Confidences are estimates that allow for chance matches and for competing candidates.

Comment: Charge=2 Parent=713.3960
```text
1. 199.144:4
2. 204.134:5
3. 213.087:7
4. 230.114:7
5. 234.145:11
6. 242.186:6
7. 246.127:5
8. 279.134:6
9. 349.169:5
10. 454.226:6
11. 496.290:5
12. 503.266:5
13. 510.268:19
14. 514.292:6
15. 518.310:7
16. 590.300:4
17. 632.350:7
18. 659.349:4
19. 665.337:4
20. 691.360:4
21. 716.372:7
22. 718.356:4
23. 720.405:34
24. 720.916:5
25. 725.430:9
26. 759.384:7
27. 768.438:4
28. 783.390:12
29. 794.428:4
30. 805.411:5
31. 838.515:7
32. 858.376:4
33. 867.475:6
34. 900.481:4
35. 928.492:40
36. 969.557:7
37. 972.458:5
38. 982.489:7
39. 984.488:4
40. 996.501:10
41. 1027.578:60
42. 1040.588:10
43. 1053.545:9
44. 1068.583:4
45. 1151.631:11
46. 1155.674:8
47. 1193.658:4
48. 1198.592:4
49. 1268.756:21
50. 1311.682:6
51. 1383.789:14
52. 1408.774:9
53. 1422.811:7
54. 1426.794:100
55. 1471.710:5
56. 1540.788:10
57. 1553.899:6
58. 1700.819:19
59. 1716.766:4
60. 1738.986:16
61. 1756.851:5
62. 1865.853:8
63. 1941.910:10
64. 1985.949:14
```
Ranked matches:
1. TGVQAMLHLTGLGK, 0.90
Modifications: none
Formula: C62H108N18O18S
Theoretical neutral mass: 1424.7810 Da
Precursor mass error: -2.5 ppm
Intensity explained: 7%
Backbone bonds with an ion: 5 of 13
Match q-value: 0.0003
Protein: Solute carrier family 12 member 2 (NEMVEDRAFT_v1g238013, A7RG55)
Residues: 645-658
Protein's organism: Nematostella vectensis
Residues whose order the peaks leave open: T1-Q4, H8-L12, G13-K14
Fragment assignments: y11-NH3 = 1151.631; y10 = 1040.588; y7 = 725.430; y8 = 838.515; y9 = 969.557; y2 = 204.134

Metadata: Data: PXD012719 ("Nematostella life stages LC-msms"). Sampled organism(s): Nematostella vectensis. Digestion of the proteins employed trypsin. The instrument used was Q Exactive. The software merged each recognised isotope cluster into one peak at charge 1.